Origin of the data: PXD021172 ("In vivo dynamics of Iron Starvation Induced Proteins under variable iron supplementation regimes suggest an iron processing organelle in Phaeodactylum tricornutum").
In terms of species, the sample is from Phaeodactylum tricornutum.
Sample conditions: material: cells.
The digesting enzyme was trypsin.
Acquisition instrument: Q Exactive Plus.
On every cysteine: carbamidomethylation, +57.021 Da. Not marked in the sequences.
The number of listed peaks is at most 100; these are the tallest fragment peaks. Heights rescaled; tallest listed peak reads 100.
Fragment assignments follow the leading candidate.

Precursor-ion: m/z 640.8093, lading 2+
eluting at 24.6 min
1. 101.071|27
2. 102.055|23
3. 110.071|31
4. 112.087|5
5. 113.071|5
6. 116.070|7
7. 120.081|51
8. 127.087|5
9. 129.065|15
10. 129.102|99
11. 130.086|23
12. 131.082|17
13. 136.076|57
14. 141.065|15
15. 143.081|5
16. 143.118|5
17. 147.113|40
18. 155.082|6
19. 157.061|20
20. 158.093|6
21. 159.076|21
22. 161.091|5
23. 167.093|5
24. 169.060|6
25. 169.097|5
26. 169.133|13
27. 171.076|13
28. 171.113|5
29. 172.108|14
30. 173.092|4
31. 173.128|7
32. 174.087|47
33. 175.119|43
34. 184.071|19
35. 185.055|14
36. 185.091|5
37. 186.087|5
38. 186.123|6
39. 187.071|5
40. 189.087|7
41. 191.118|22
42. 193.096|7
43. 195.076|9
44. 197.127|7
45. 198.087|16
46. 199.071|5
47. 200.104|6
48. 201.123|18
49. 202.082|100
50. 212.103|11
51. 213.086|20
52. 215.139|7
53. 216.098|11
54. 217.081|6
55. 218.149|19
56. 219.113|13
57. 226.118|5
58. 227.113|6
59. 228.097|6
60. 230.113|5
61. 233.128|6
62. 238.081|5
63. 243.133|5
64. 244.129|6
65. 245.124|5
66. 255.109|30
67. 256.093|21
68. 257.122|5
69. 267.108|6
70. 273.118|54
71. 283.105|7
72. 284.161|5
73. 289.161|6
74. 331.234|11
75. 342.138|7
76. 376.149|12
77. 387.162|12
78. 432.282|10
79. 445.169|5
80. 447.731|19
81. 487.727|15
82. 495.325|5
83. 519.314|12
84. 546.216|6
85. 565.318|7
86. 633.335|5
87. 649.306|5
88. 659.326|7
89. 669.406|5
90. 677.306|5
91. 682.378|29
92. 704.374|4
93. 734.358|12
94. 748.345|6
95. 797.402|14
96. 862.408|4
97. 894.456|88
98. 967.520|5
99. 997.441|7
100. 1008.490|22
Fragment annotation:
147.113 y1
218.149 y2
331.234 y3
432.282 y4
519.314 y5
682.378 y6
797.402 y7
894.456 y8
447.731 y8++
1008.490 y9
202.082 b2
273.118 b3
387.162 b4
129.102 y1-H2O
130.086 y1-NH3
201.123 y2-NH3
184.071 b2-H2O
185.055 b2-NH3
255.109 b3-H2O
256.093 b3-NH3
174.087 a2
245.124 a3
131.082 int. SA-CO
141.065 int. SA-H2O
158.093 int. AN-CO
159.076 int. SA
161.091 int. ST-CO
171.076 int. ST-H2O
185.091 int. PD-CO
186.087 int. AN
189.087 int. ST
197.127 int. TL-H2O
212.103 int. NP
213.086 int. PD
215.139 int. TL
376.149 int. PDY
136.076 imm Y
Call: NSANPDYSTLAK (high, 99%)
Molecular formula: C54H85N15O21; Theoretical neutral mass: 1279.6044 Da; Error: -0.3 ppm; Cleavages seen: 10 of 11; Organism: Phaeodactylum tricornutum; Stretches of unproven order: N1-S2